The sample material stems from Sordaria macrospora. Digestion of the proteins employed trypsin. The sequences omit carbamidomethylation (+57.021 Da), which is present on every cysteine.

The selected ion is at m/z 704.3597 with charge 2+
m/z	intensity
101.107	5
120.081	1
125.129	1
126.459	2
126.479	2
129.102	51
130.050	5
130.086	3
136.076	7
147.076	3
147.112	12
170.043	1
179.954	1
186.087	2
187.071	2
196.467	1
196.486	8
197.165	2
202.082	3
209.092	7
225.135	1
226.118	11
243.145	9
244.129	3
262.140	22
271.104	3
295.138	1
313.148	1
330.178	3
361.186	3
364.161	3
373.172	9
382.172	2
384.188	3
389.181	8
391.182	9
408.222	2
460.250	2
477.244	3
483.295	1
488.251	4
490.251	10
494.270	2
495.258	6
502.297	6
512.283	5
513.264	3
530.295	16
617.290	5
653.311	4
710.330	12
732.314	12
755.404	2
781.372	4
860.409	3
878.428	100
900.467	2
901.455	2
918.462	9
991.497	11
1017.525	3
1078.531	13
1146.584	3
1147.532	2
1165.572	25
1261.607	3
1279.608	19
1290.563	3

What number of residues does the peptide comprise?
It has 13 residues.

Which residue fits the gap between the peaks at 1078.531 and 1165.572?
Taking the difference yields 87.041, in agreement with serine (S), residue mass 87.032.

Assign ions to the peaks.
y1+ at 147.11; y2+ at 262.14; y3+ at 391.18; y4+ at 490.25; y5+ at 653.31; y6+ at 710.33; y7+ at 781.37; y8+ at 878.43; y9+ at 991.50; y10+ at 1078.53; y11+ at 1165.57; y12+ at 1279.61; b2+ at 243.15; b3+ at 330.18; b5+ at 530.30; b8+ at 755.40; b9+ at 918.46; b10+ at 1017.53; b11+ at 1146.58; b12+ at 1261.61; y1-H2O+ at 129.10; y1-NH3+ at 130.09; y2-H2O+ at 244.13; y3-H2O+ at 373.17; y8-H2O+ at 860.41; b2-H2O+ at 225.14; b2-NH3+ at 226.12; b3-NH3+ at 313.15; b5-H2O+ at 512.28; b5-NH3+ at 513.26; b9-H2O+ at 900.47; b9-NH3+ at 901.46; a1+ at 101.11; a5+ at 502.30; int(NS) at 202.08; int(PAGY) at 389.18; int(PAGYV) at 488.25; int(PAGYVE) at 617.29; Imm-Y at 136.08

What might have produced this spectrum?
KNSSLPAGYVEDK
Match confidence: 0.99

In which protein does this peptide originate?
Carnitine O-acetyltransferase, mitochondrial (SMACR_01845, A0A8S9A5W8), residues 41 to 53.

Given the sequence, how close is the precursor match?
The m/z calculates to 704.3594, so the error is +0.5 ppm.